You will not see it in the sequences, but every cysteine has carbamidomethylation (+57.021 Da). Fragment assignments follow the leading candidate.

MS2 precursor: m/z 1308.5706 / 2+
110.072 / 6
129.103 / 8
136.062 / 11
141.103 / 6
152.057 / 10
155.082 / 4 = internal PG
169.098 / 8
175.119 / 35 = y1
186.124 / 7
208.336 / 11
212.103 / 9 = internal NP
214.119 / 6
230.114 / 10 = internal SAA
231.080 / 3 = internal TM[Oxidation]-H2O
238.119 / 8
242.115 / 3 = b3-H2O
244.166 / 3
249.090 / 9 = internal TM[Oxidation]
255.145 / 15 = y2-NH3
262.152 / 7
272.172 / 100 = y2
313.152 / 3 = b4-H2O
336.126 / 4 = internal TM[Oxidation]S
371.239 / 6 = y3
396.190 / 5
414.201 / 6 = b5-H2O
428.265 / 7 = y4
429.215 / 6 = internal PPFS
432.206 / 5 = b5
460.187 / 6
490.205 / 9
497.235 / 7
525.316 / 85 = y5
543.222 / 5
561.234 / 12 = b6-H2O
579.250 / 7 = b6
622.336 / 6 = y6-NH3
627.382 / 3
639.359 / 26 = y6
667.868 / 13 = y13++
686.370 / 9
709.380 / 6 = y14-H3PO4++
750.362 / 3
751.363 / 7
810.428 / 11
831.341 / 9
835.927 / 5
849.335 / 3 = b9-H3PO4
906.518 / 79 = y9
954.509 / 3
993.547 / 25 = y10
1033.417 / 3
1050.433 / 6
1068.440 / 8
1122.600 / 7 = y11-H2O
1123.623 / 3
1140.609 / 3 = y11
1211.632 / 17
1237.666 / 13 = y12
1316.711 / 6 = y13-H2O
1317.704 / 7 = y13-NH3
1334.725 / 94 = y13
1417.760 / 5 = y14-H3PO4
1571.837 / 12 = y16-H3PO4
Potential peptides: {"TSAATM[Oxidation]SS[Phospho]NPGT[Phospho]PPFSPGLNPGVPR": "possible", "TSAATM[Oxidation]S[Phospho]SNPGT[Phospho]PPFSPGLNPGVPR": "unlikely"}
Too few site-determining ions to place the modification firmly.

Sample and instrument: The material is from Neurospora crassa. Sample conditions: strain: FGSC 2489; genotype: wild type; medium: Vogel's salts, pre-grown on 2% sucrose; treatment: no carbon; time: 1 hour; extract: IMAC phosphopeptide enrichment. Note that the instrument was Q Exactive.